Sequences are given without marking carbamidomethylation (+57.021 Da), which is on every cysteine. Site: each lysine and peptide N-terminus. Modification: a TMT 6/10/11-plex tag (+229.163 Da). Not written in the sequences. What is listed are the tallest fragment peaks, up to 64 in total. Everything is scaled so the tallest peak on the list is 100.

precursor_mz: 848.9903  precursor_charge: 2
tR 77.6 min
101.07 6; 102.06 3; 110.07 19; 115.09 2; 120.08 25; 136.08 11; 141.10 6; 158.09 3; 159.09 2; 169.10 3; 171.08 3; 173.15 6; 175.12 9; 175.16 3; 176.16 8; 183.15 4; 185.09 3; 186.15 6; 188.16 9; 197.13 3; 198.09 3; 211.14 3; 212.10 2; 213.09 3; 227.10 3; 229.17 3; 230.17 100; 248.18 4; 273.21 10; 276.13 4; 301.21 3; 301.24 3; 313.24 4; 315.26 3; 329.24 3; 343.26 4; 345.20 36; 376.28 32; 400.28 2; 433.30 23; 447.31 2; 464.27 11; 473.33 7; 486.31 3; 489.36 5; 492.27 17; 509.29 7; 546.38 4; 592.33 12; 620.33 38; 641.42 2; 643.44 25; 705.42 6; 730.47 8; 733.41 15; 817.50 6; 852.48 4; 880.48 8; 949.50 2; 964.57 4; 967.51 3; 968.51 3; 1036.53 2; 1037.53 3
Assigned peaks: y1 +K 376.28, y2 +G 433.30, y3 +L 546.38, y4 +P 643.44, y5 +S 730.47, y6 +S 817.50, y7 +F 964.57, b1 +D 345.20, b2 +F 492.27, b3 +Q 620.33, b4 +L 733.41, b5 +F 880.48, b6 +S 967.51, b6-18 949.50, b7-18 1036.53, a2 464.27, a3 592.33, a4 705.42, a5 852.48, internal PL-28 183.15, internal SP 185.09, internal PL 211.14, internal FQ 276.13, immonium Q 101.07, immonium F 120.08, cleaved tag 230.17, b7-18 isotope 1037.53
Likeliest peptide: DFQLFSSPLGK
Match confidence: 0.99
Elemental formula: C74[13C]8H127N15[15N]2O21 | Monoisotopic mass: 1695.9602 Da | Mass error: +3.5 ppm | Bond coverage: 10 of 10 | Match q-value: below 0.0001 | Protein: Serotransferrin (Tf, Q921I1) | Residues: 300-310 | Precursor neutral mass: 1695.966 Da

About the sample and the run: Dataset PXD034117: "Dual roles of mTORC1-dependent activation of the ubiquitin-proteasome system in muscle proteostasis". Sample species: Mus musculus. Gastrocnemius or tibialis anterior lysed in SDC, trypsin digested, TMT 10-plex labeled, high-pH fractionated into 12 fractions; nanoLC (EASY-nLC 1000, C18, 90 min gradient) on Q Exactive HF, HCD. Sample conditions: material: skeletal muscle. Enzyme used for proteolysis: trypsin. Note that the instrument was Q Exactive HF.